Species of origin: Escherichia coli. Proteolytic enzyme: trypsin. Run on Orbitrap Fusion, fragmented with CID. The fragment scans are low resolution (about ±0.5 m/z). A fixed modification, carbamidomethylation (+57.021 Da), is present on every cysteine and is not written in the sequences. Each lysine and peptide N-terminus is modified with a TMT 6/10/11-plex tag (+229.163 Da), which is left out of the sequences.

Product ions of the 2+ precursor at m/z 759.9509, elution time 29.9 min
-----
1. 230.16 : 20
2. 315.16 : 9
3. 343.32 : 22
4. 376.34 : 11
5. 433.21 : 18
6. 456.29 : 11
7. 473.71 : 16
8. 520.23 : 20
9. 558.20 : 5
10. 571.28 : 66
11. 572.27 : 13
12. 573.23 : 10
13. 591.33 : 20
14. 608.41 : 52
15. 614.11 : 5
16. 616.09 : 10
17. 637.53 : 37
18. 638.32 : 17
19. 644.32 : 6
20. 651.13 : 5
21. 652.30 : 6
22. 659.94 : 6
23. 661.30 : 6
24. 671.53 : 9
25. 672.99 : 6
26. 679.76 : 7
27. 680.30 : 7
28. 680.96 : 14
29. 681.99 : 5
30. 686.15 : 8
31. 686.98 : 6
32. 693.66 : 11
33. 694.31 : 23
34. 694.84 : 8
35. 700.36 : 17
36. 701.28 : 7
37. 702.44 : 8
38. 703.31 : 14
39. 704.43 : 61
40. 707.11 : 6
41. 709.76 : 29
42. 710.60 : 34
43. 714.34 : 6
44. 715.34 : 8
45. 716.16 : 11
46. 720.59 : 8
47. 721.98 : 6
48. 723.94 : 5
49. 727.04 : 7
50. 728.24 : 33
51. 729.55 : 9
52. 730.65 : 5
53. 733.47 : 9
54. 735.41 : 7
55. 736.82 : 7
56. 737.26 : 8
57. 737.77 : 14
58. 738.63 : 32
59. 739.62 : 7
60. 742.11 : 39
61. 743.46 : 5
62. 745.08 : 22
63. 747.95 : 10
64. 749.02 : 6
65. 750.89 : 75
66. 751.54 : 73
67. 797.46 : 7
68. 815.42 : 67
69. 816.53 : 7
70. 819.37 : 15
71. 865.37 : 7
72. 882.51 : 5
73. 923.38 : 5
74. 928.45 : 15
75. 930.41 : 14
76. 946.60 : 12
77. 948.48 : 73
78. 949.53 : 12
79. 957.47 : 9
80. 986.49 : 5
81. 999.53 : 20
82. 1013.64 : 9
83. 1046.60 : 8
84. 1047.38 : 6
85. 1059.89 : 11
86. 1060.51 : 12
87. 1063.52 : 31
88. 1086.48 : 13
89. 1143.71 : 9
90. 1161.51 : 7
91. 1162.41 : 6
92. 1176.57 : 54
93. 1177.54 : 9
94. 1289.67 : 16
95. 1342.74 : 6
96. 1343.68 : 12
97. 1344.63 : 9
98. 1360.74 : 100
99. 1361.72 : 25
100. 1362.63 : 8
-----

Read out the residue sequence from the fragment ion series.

The uncharged mass of the precursor at m/z 759.9509 (2+) is 1517.887 Da.

Here is the y series, read from the C-terminus and starting from water plus a proton (19.018):
y1 376.34: +357.32 = K(+229.16)
y2 433.21: +56.87 = G
y3 520.23: +87.02 = S
y4 591.33: +71.10 = A
y5 704.43: +113.10 = L/I
y6 819.37: +114.94 = D
y7 948.48: +129.11 = E
y8 1063.52: +115.04 = D
y9 1176.57: +113.05 = L/I
From the last y ion up to MH+: 342.32 = L/I with the terminal +229.16

b series, read from the N-terminus, beginning at a proton (1.007):
b1 343.32: +342.31 = L/I with the terminal +229.16
b2 456.29: +112.97 = L/I
b3 571.28: +114.99 = D
b4 700.36: +129.08 = E
b5 815.42: +115.06 = D
b6 928.45: +113.03 = L/I
b7 999.53: +71.08 = A
b8 1086.48: +86.95 = S
b9 1143.71: +57.23 = G
Between the last b ion and the whole peptide (MH+ - H2O): 357.17 = K(+229.16)

It matches IIDEDLASGK, which is 1517.871 Da by calculation. The steps do not tell L from I, so the letters chosen there are not shown by the ladders.

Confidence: firm, 99%
Peak identities: 376.34 y1, 433.21 y2, 520.23 y3, 591.33 y4, 704.43 y5, 819.37 y6, 948.48 y7, 1063.52 y8, 1176.57 y9, 343.32 b1, 456.29 b2, 571.28 b3, 700.36 b4, 815.42 b5, 928.45 b6, 999.53 b7, 1086.48 b8, 1143.71 b9, 797.46 b5-18, 315.16 a1, 750.89 precursor-18(2+), 572.27 b3+i, 701.28 b4+i, 816.53 b5+i, 949.53 y7+i, 1177.54 y9+i